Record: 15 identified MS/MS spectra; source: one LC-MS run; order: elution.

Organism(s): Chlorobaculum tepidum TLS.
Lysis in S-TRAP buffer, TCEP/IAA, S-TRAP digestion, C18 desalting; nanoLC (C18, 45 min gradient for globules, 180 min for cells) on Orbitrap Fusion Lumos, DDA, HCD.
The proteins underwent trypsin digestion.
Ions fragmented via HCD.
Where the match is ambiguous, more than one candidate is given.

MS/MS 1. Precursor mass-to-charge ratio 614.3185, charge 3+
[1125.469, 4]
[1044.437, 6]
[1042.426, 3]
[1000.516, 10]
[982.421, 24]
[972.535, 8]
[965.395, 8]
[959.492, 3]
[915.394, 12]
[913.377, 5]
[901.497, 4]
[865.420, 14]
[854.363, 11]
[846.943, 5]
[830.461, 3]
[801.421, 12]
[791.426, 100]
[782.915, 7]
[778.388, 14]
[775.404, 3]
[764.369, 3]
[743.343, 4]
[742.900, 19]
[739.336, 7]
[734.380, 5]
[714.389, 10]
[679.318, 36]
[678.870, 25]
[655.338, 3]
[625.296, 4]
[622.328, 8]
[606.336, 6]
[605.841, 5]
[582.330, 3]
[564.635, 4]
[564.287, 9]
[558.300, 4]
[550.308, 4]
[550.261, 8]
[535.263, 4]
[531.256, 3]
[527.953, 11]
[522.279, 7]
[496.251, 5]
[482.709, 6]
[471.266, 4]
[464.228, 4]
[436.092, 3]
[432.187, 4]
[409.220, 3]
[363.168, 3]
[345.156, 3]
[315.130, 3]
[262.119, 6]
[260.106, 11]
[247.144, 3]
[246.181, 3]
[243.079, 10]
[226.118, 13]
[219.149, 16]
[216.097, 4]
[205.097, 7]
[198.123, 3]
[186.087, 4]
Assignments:
- y7, 775.404
- y9, 1000.516
- y11^2, 622.328
- y12^2, 678.870
- y13^2, 742.900
- y14^2, 791.426
- y14^3, 527.953
- b2, 260.106
- y13-NH3^2, 734.380
- y14-NH3^2, 782.915
- y15-NH3^2, 846.943
- b2-NH3, 243.079
Peptide call: MQPQLSRPQTASNQVR
Certainty: 90%
Close rivals: none
Precursor mass error: -2.0 ppm; Bonds covered: 6 of 15; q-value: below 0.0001; Residues whose order the peaks leave open: M1-Q2, S6-R7, P8-Q9, T10-R16
Probably co-isolated: FGGTSVGSAAAM(ox)R/2 at m/z 614.29, with b2 205.097, b3 262.119, b4 363.168, y4 464.228, y5 535.263, y7 679.318, y8 778.388, y9 865.420

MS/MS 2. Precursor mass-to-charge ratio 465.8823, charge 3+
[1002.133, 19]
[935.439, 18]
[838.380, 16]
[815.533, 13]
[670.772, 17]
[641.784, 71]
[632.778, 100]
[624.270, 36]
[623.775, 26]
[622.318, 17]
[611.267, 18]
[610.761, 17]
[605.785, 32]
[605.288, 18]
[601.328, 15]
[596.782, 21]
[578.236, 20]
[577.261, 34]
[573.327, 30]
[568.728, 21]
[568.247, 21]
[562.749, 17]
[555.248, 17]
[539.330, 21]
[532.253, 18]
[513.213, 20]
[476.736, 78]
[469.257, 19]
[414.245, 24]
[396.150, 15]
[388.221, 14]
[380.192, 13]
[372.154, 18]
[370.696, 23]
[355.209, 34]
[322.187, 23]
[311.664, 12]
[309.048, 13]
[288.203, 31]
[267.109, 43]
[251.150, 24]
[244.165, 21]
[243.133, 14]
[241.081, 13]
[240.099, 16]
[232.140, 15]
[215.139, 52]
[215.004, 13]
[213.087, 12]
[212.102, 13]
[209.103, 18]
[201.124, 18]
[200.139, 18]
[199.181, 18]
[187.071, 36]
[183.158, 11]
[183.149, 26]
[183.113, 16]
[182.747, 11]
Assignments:
- y2, 322.187
- y3, 469.257
- y5^2, 370.696
- y7^2, 476.736
- y9^2, 605.288
- b2, 187.071
- b10^2, 611.267
- y6-NH3, 838.380
- y7-NH3, 935.439
- y8-NH3^2, 532.253
Peptide call: GEEQPDRDFFR
Certainty: 98%
Close rivals: none
Precursor mass error: +2.6 ppm; Bonds covered: 6 of 10; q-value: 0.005; Residues whose order the peaks leave open: G1-E2, E3-Q4, P5-D6, R7-D8

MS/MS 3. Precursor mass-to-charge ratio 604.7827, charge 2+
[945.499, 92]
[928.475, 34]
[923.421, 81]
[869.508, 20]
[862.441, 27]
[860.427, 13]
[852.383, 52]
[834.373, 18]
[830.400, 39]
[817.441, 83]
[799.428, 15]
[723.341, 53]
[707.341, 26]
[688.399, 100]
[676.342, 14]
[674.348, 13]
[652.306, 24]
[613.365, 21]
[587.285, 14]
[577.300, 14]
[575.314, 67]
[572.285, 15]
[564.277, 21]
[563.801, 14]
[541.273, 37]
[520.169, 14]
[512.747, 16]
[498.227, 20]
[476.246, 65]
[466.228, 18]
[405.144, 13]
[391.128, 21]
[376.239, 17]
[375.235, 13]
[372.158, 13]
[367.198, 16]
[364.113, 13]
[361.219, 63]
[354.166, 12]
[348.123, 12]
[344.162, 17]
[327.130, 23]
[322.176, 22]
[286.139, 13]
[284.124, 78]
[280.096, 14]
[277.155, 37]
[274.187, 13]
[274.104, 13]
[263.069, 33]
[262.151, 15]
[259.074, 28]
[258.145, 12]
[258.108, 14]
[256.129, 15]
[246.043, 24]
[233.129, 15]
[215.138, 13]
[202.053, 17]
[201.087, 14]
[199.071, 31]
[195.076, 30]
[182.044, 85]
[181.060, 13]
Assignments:
- y2, 274.187
- y3, 361.219
- y4, 476.246
- y5, 575.314
- y6, 688.399
- y7, 817.441
- y8, 945.499
- b2, 263.069
- b3, 391.128
- b4, 520.169
- y7-H2O, 799.428
- y8-NH3, 928.475
- b2-CH4SO, 199.071
- b3-CH4SO, 327.130
- precursor-CH4SO^2, 572.285
- M(ox)QE internal, 405.144
Peptide call: DM(ox)QELVDSVR with an M+1 precursor
Certainty: 90%
Close rivals: none
Bonds covered: 7 of 9; Residues whose order the peaks leave open: D1-M2, V9-R10

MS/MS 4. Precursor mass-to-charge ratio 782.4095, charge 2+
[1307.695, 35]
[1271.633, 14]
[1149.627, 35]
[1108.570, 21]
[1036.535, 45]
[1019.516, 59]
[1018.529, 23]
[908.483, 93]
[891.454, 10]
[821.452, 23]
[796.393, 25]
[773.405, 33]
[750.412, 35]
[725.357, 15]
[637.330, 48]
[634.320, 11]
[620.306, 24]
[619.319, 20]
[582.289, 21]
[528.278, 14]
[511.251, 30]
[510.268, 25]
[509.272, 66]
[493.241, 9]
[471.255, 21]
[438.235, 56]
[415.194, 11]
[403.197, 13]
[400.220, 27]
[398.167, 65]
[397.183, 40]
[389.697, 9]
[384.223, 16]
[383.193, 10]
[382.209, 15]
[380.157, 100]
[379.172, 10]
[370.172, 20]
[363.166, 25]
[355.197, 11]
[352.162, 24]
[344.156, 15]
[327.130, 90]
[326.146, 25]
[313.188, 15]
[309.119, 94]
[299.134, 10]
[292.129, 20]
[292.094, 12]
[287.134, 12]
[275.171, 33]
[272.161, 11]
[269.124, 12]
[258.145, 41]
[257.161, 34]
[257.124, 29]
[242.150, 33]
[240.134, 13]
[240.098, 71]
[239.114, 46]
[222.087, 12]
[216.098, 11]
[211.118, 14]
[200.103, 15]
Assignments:
- y2, 275.171
- y3, 438.235
- y4, 509.272
- y5, 637.330
- y6, 750.412
- y7, 821.452
- y8, 908.483
- y9, 1036.535
- y10, 1149.627
- y12, 1307.695
- b2, 257.124
- b3, 344.156
- b4, 415.194
- b5, 528.278
- y2-H2O, 257.161
- y2-NH3, 258.145
- y5-NH3, 620.306
- y8-NH3, 891.454
- y9-H2O, 1018.529
- y9-NH3, 1019.516
- b2-H2O, 239.114
- b2-NH3, 240.098
- b3-H2O, 326.146
- b3-NH3, 327.130
- b4-H2O, 397.183
- b4-NH3, 398.167
- b5-H2O, 510.268
- b5-NH3, 511.251
- b7-H2O, 725.357
- b8-H2O, 796.393
- b11-H2O, 1108.570
- b12-H2O, 1271.633
- precursor-H2O^2, 773.405
- QA internal, 200.103
- QS internal, 216.098
- LQ internal, 242.150
- QSA-H2O internal, 269.124
- SAL internal, 272.161
- QSA internal, 287.134
- YQ internal, 292.129
- ALQ internal, 313.188
- QAY internal, 363.166
- AIQA internal, 384.223
- QSAL internal, 400.220
Peptide call: QQSALQSAIQAYQK
Certainty: 99%
Close rivals: none
Precursor mass error: -0.5 ppm; Bonds covered: 11 of 13; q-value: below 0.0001; Residues whose order the peaks leave open: Q13-K14

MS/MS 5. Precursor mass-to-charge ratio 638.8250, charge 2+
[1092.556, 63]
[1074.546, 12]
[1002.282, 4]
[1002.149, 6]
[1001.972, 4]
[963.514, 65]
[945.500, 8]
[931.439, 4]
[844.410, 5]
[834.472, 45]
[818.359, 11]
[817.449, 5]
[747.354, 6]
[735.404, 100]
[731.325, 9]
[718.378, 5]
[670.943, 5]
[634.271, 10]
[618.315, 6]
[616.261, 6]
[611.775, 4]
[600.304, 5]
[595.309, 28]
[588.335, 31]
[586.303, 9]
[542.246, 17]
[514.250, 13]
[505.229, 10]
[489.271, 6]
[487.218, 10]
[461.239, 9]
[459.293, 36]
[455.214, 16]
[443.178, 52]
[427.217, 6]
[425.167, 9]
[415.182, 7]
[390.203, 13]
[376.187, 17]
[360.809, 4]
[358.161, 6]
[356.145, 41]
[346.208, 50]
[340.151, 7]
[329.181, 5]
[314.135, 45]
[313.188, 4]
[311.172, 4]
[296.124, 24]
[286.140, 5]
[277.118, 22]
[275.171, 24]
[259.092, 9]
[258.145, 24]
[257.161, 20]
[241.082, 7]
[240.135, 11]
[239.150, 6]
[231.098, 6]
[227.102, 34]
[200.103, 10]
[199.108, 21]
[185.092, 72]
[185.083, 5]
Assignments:
- y2, 275.171
- y3, 346.208
- y4, 459.293
- y5, 588.335
- y6, 735.404
- y7, 834.472
- y8, 963.514
- y9, 1092.556
- y10^2, 595.309
- b2, 185.092
- b3, 314.135
- b4, 443.178
- b5, 542.246
- b7, 818.359
- b8, 931.439
- y2-H2O, 257.161
- y2-NH3, 258.145
- y3-NH3, 329.181
- y6-NH3, 718.378
- y7-NH3, 817.449
- y8-H2O, 945.500
- y9-H2O, 1074.546
- y10-H2O^2, 586.303
- b3-H2O, 296.124
- b4-H2O, 425.167
- a3, 286.140
- a4, 415.182
- a5, 514.250
- PE-CO internal, 199.108
- AQ internal, 200.103
- PE internal, 227.102
- EE-CO internal, 231.098
- EE-H2O internal, 241.082
- EE internal, 259.092
- FE internal, 277.118
- IAQ internal, 313.188
- EEV-H2O internal, 340.151
- PEE internal, 356.145
- EEV internal, 358.161
- EVF internal, 376.187
- FEI internal, 390.203
- PEEV internal, 455.214
- FEIA internal, 461.239
- VFEI internal, 489.271
- EEVF internal, 505.229
- PEEVFE internal, 731.325
Peptide call: SPEEVFEIAQK
Certainty: 99%
Close rivals: none
Precursor mass error: +0.6 ppm; Bonds covered: 9 of 10; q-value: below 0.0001; Residues whose order the peaks leave open: Q10-K11

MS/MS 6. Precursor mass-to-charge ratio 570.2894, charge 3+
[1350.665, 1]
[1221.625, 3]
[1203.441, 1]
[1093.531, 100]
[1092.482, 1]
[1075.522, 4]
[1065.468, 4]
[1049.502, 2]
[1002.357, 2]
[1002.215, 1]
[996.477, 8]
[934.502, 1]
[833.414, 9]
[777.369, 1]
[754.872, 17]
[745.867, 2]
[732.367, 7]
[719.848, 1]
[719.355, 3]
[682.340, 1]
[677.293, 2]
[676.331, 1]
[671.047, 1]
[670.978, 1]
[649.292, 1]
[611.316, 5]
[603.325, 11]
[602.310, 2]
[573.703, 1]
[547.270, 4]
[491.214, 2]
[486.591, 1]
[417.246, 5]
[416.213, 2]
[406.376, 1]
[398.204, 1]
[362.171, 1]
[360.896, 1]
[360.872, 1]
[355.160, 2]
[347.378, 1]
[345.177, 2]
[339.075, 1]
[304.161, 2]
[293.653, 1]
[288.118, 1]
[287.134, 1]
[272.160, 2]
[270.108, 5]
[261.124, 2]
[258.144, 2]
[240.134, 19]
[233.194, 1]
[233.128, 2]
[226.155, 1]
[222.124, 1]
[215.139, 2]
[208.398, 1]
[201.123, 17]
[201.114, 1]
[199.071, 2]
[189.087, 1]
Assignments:
- y2, 304.161
- y3, 417.246
- y4, 603.325
- y5, 732.367
- y6, 833.414
- y7, 996.477
- y8, 1093.531
- y8^2, 547.270
- y9, 1221.625
- y9^2, 611.316
- y10, 1350.665
- y11^2, 719.355
- y12^2, 754.872
- b2, 201.123
- b3, 272.160
- y2-NH3, 287.134
- y4-NH3^2, 293.653
- y8-H2O, 1075.522
- y9-H2O^2, 602.310
- y12-H2O^2, 745.867
- KP internal, 226.155
- PY-CO internal, 233.128
- EK-H2O internal, 240.134
- EK internal, 258.144
- PY internal, 261.124
- ASE-H2O internal, 270.108
- ASE internal, 288.118
- SEK internal, 345.177
- PYT internal, 362.171
- ASEK internal, 416.213
- PYTE internal, 491.214
- PYTEW internal, 677.293
Peptide call: SIASEKPYTEWIER
Certainty: 99%
Close rivals: none
Precursor mass error: -0.3 ppm; Bonds covered: 11 of 13; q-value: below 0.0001; Residues whose order the peaks leave open: S1-I2, E13-R14

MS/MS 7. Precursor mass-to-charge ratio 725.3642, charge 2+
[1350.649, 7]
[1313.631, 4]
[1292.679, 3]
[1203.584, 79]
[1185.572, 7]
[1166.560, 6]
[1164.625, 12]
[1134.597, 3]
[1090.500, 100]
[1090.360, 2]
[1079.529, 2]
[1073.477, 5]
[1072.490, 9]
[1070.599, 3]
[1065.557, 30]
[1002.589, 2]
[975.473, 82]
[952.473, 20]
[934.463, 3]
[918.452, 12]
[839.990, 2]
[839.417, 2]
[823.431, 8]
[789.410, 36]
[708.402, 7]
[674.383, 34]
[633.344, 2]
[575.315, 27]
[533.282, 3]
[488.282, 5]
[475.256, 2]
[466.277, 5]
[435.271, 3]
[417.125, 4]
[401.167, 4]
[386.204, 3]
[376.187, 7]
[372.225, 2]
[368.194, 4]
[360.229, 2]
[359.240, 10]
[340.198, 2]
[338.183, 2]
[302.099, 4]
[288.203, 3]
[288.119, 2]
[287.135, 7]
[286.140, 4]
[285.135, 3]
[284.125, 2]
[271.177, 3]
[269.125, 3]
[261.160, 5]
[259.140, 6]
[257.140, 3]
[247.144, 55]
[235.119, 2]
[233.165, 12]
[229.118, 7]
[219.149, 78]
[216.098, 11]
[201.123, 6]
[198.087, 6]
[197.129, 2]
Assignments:
- y2, 288.203
- y3, 359.240
- y4, 488.282
- y5, 575.315
- y6, 674.383
- y7, 789.410
- y8, 918.452
- y9, 975.473
- y10, 1090.500
- y11, 1203.584
- y12, 1350.649
- b2, 247.144
- b3, 360.229
- b4, 475.256
- y2-NH3, 271.177
- y7-H2O^2, 386.204
- y10-H2O, 1072.490
- y11-H2O, 1185.572
- b10-H2O, 1073.477
- a2, 219.149
- LD-CO internal, 201.123
- LD internal, 229.118
- FL-CO internal, 233.165
- FL internal, 261.160
- LDG internal, 286.140
- SEA internal, 288.119
- DGE internal, 302.099
- FLD internal, 376.187
- GEDV internal, 401.167
- DGED internal, 417.125
Peptide call: VFLDGEDVSEAIR
Certainty: 99%
Close rivals: none
Precursor mass error: -0.6 ppm; Bonds covered: 11 of 12; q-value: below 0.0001; Residues whose order the peaks leave open: I12-R13

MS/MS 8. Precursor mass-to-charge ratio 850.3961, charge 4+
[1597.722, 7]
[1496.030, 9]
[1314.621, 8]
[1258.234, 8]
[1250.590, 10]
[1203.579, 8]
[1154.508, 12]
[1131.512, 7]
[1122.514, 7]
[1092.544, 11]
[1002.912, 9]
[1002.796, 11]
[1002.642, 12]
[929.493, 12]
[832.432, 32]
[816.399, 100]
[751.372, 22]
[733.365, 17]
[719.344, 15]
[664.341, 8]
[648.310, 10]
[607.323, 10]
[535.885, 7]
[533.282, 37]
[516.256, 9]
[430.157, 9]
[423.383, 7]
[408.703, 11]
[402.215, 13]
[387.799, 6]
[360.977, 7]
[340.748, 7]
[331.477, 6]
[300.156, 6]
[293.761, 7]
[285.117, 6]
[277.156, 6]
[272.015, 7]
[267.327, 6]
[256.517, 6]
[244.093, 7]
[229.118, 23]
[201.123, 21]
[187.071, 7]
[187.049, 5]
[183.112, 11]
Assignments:
- y4, 533.282
- y5, 648.310
- y6, 719.344
- y7, 816.399
- y7^2, 408.703
- y9, 1092.544
- y22^2, 1314.621
- b2, 229.118
- b3, 300.156
- y3-NH3, 402.215
- y4-NH3, 516.256
- y10-H2O, 1203.579
- a2, 201.123
- DA internal, 187.071
- NE internal, 244.093
- YL internal, 277.156
Peptide call: LDADGADIEGSKNENHHFNLEYLPADNPFR
Certainty: 90%
Close rivals: none
Precursor mass error: -1.4 ppm; Bonds covered: 8 of 29; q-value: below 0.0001; Residues whose order the peaks leave open: L1-D2, D4-I8, E9-E21, Y22-L23, N27-R30

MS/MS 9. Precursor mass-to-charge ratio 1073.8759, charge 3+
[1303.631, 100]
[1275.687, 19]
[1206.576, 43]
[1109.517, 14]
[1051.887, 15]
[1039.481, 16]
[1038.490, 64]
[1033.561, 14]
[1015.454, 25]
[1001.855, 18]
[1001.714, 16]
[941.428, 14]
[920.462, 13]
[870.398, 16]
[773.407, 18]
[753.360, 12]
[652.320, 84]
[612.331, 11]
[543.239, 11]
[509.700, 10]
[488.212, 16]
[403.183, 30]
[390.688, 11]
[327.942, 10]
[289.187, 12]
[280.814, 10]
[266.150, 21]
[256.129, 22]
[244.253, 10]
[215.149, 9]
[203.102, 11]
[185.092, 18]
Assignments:
- y3, 289.187
- y8, 870.398
- y9, 941.428
- y10, 1038.490
- y11, 1109.517
- y12, 1206.576
- y13, 1303.631
- y13^2, 652.320
- b2, 203.102
- b4, 403.183
- b7, 773.407
- b8, 920.462
- b9, 1033.561
- b11, 1275.687
- b2-H2O, 185.092
- b3-H2O, 256.129
- PPA internal, 266.150
- PAGFD internal, 488.212
- PAATSD internal, 543.239
Peptide call: TTAELKEFLNKPAATSDVPPAPAGFDFDAAK
Certainty: 90%
Close rivals: none
Precursor mass error: -2.4 ppm; Bonds covered: 13 of 30; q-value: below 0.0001; Residues whose order the peaks leave open: A3-E4, L5-E7, N10-K11, P12-V18, G24-D28, A29-K31

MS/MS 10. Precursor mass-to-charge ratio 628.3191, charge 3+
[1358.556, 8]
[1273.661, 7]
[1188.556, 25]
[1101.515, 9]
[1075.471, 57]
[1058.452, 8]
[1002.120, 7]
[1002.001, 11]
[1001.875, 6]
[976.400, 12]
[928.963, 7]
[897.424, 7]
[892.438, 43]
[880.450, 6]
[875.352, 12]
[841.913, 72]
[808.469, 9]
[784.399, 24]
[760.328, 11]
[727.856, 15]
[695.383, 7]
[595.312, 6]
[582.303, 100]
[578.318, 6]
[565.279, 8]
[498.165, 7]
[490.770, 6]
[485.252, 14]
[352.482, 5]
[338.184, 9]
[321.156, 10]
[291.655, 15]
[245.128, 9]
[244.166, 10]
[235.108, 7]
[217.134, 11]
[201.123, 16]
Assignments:
- y2, 338.184
- y3, 485.252
- y4, 582.303
- y4^2, 291.655
- y5, 695.383
- y6, 808.469
- y11^2, 727.856
- y12^2, 784.399
- y13^2, 841.913
- y14^2, 892.438
- b2, 201.123
- b9, 1075.471
- b10, 1188.556
- y2-NH3, 321.156
- y4-NH3, 565.279
- b9-NH3, 1058.452
- PF-CO internal, 217.134
- PF internal, 245.128
Peptide call: VTDIMRDEDLLPFYR
Certainty: 99%
Close rivals: none
Precursor mass error: +3.2 ppm; Bonds covered: 9 of 14; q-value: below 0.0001; Residues whose order the peaks leave open: M5-D9, Y14-R15

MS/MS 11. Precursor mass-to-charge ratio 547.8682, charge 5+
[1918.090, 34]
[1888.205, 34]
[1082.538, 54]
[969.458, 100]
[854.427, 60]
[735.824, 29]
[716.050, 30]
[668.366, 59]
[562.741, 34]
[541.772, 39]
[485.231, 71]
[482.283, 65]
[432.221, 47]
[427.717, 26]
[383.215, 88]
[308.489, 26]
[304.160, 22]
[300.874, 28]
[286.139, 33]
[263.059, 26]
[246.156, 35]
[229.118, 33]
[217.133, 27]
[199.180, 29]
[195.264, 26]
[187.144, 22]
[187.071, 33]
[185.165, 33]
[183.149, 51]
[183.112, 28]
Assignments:
- y2, 246.156
- y3, 383.215
- y4, 482.283
- y5, 668.366
- y7, 854.427
- y7^2, 427.717
- y8, 969.458
- y8^2, 485.231
- y9, 1082.538
- y9^2, 541.772
- DA internal, 187.071
- ID internal, 229.118
- DAV internal, 286.139
Peptide call: NAGTAHDFTKDPIDAVIDGEWVHAR
Certainty: 90%
Close rivals: none
Precursor mass error: -1.9 ppm; Bonds covered: 7 of 24; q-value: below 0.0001; Residues whose order the peaks leave open: N1-V16, G19-E20, A24-R25

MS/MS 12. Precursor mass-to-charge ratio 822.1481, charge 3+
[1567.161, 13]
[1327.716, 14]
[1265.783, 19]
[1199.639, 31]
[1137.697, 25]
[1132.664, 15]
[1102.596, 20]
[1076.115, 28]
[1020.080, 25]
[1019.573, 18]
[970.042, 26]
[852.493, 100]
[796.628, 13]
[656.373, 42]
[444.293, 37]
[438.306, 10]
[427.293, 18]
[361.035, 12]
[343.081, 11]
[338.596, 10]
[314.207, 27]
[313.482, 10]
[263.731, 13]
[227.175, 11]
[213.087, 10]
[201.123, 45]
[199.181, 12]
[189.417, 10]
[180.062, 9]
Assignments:
- y4, 444.293
- y6, 656.373
- y8, 852.493
- y10, 1102.596
- y11, 1199.639
- y17^2, 970.042
- y18^2, 1019.573
- y19^2, 1076.115
- y20^2, 1132.664
- b2, 201.123
- b3, 314.207
- b4, 427.293
- b10, 1137.697
- b11, 1265.783
- II-CO internal, 199.181
- PD internal, 213.087
- II internal, 227.175
- y18^2 isotope, 1020.080
Peptide call: SIILVLNRLDKPSYPVPDLVGR
Certainty: 90%
Close rivals: none
Precursor mass error: +0.5 ppm; Bonds covered: 10 of 21; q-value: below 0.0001; Residues whose order the peaks leave open: S1-I2, L6-D10, S13-Y14, P15-V16, P17-D18, L19-R22

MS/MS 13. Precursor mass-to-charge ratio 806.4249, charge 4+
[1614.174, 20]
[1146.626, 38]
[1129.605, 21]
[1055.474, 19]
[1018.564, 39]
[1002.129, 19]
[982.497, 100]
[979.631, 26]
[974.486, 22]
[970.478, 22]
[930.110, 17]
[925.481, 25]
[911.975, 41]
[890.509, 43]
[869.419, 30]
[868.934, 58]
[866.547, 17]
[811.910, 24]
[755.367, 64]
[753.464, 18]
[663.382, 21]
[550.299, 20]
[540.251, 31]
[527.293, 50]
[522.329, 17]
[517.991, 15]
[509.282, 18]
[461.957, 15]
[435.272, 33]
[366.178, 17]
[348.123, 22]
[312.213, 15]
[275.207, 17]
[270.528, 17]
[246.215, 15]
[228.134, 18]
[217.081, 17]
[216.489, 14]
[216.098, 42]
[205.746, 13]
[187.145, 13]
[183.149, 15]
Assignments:
- y3, 435.272
- y4, 550.299
- y5, 663.382
- y7, 890.509
- y8, 1018.564
- y9, 1146.626
- b5, 540.251
- b13^2, 755.367
- b14^2, 811.910
- b15^2, 868.934
- b16^2, 925.481
- b17^2, 982.497
- y9-NH3, 1129.605
- NL internal, 228.134
Peptide call: GRNPDFQNNRPVNLNLNIQQNLLDLFR
Certainty: 90%
Close rivals: none
Precursor mass error: -3.1 ppm; Bonds covered: 12 of 26; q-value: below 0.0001; Residues whose order the peaks leave open: G1-D5, F6-N13, N21-L22, L25-R27

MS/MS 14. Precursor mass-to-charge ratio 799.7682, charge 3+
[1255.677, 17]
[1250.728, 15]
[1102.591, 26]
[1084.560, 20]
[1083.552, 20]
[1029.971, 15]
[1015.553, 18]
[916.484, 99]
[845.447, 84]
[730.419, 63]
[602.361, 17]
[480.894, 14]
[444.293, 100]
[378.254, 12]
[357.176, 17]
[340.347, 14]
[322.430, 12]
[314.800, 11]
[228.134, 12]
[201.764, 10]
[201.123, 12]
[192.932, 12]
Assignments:
- y5, 602.361
- y7, 730.419
- y8, 845.447
- y9, 916.484
- y10, 1015.553
- y11, 1102.591
- LS internal, 201.123
- VQ internal, 228.134
Peptide call: GALSQALVDEVIVSVADGAVTVQR
Certainty: 90%
Close rivals: none
Precursor mass error: -3.5 ppm; Bonds covered: 6 of 23; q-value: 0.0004; Residues whose order the peaks leave open: G1-V13, G18-A19, V20-R24

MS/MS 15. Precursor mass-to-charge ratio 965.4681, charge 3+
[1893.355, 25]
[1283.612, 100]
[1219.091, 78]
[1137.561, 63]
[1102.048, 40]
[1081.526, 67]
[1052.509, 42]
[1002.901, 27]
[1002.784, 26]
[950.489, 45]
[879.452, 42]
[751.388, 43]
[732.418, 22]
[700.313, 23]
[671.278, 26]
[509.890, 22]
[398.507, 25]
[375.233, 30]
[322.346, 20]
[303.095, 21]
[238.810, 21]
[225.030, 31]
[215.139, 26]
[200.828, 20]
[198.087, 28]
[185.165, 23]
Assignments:
- y6, 751.388
- y7, 879.452
- y8, 950.489
- y9, 1081.526
- y18^2, 1052.509
- y19^2, 1102.048
- y20^2, 1137.561
- y21^2, 1219.091
- b3-H2O, 198.087
Peptide call: ASGLEYAVVRPTGYFSDMAQFLNMAR
Certainty: 90%
Close rivals: none
Precursor mass error: -2.3 ppm; Bonds covered: 8 of 25; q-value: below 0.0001; Residues whose order the peaks leave open: A1-E5, V9-D17, F21-R26